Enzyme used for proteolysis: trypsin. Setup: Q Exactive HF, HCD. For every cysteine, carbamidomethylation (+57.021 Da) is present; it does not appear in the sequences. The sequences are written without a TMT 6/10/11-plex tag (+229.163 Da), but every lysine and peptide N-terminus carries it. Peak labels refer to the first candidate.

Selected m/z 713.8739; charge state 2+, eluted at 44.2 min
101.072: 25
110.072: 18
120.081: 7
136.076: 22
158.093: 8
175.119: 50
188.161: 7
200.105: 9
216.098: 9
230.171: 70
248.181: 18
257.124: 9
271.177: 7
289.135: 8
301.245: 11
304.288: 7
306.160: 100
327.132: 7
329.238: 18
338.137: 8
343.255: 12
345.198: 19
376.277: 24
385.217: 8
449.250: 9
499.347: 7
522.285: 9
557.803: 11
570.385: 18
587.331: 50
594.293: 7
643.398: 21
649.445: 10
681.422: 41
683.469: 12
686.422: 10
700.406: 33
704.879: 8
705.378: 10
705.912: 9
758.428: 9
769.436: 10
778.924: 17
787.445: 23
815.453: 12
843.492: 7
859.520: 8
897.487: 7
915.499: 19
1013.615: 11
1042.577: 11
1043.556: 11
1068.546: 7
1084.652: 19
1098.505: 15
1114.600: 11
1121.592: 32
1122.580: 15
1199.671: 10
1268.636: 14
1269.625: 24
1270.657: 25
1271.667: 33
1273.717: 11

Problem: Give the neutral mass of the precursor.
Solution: 1425.733 Da, found by subtracting 1.00728 from the m/z and multiplying the difference by 2.

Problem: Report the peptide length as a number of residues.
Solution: 10 residues.

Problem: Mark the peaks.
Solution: 175.119 (y1 +R), 306.160 (y2 +M), 1098.505 (y9), 329.238 (b1 +V), 499.347 (b3 +GL), 570.385 (b4 +A), 683.469 (b5 +I), 843.492 (b6 +C), 1121.592 (b8 +YD), 158.093 (y1-NH3), 289.135 (y2-NH3), 301.245 (a1), 704.879 (parent-H2O^2), 136.076 (imm(Y)), 230.171 (whole tag), 705.378 (parent-H2O^2 M+1)

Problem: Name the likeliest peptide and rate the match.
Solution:
1. VGLAICYDMR (high, 99%)